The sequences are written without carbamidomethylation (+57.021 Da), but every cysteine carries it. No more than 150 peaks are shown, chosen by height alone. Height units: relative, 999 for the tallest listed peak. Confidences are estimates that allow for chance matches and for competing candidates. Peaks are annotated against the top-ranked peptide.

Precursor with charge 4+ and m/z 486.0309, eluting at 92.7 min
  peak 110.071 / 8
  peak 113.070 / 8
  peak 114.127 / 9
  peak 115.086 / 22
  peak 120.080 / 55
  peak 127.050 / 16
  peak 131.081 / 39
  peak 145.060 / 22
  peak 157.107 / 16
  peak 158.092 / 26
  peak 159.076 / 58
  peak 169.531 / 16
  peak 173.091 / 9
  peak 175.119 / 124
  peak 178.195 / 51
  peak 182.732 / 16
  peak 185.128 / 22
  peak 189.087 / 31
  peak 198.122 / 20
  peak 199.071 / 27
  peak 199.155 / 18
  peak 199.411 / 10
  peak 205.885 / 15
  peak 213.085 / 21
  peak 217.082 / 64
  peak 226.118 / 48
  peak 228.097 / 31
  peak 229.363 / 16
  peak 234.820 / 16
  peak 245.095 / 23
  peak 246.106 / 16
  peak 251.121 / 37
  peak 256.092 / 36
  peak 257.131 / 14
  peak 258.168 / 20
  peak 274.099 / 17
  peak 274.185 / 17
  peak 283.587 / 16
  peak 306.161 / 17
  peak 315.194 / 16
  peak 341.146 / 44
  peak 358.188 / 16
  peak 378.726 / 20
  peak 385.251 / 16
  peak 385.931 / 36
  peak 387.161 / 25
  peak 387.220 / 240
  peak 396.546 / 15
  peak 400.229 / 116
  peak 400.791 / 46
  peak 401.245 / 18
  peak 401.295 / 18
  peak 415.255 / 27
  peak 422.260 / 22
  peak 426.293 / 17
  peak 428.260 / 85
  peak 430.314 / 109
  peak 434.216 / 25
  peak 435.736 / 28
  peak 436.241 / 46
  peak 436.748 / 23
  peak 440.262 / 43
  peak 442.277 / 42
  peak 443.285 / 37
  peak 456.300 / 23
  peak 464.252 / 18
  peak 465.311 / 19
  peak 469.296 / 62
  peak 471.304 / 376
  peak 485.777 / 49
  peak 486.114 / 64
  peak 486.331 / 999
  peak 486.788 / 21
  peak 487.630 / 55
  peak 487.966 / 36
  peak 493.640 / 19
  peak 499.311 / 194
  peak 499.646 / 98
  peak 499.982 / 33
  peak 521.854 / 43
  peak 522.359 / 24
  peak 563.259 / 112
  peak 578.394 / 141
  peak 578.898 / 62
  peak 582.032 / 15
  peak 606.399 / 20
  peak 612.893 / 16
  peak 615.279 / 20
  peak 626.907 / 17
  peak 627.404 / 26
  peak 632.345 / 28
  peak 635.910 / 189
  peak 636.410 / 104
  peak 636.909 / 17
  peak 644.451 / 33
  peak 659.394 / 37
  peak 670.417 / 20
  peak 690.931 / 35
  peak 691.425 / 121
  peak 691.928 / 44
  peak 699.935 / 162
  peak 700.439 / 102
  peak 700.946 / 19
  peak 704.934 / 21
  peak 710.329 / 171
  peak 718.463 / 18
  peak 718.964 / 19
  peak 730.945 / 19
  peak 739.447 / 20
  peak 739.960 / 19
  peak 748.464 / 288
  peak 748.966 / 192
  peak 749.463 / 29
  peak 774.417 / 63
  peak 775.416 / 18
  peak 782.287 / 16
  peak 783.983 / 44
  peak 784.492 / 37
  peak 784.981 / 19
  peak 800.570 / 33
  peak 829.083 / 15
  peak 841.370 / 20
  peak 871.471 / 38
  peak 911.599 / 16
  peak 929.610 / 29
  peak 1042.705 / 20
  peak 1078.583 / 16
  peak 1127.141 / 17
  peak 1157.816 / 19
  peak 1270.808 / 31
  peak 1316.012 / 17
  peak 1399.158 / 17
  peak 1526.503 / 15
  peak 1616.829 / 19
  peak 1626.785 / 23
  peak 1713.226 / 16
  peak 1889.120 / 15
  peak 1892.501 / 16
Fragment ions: 175.119: y1 +R, 644.451: y5, 800.570: y6 +K(+28.03), 400.791: y6^2+, 929.610: y7 +E, 465.311: y7^2+, 1042.705: y8 +L, 521.854: y8^2+, 578.394: y9^2+ +L, 385.931: y9^3+, 1270.808: y10 +D, 635.910: y10^2+, 699.935: y11^2+ +Q, 748.464: y12^2+ +P, 499.311: y12^3+, 783.983: y13^2+ +A, 159.076: b2 +TG, 246.106: b3 +S, 157.107: y1-H2O, 158.092: y1-NH3, 401.245: y3-NH3, 911.599: y7-H2O, 456.300: y7-H2O^2+, 626.907: y10-H2O^2+, 627.404: y10-NH3^2+, 690.931: y11-H2O^2+, 691.425: y11-NH3^2+, 739.960: y12-NH3^2+, 228.097: b3-H2O, 131.081: a2, 341.146: int(PQD), 401.295: y6^2+ isotope, 499.646: y12^3+ isotope, 499.982: y12^3+ 2nd isotope, 522.359: y8^2+ isotope, 578.898: y9^2+ isotope, 636.410: y10^2+ isotope, 636.909: y10^2+ 2nd isotope, 691.928: y11-NH3^2+ isotope, 700.439: y11^2+ isotope, 700.946: y11^2+ 2nd isotope, 748.966: y12^2+ isotope, 749.463: y12^2+ 2nd isotope, 784.492: y13^2+ isotope
Proposed peptides:
- TGSEAPQDLLEK(+28.03)LIK(+28.03)SR [90%]
Mods: dimethylation on K12 and dimethylation on K15
Share of listed intensity explained: 39%
Bonds covered: 12 of 16
Source protein: Thimet oligopeptidase (Thop1, Q8C1A5)
Taxon: Mus musculus
Residues the ladder does not order: T1-G2, L13-S16

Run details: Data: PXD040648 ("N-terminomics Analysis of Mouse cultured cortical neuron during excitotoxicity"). Organism: Mus musculus. The sample: strain: C57BL/6; material: primary cortical neurons (embryonic, 7 days in vitro); medium: neurobasal medium with B27; extract: N-terminal peptide enrichment (TAILS); fraction: fraction 2. Proteolytic enzyme: trypsin. Acquisition: HCD on LTQ Orbitrap.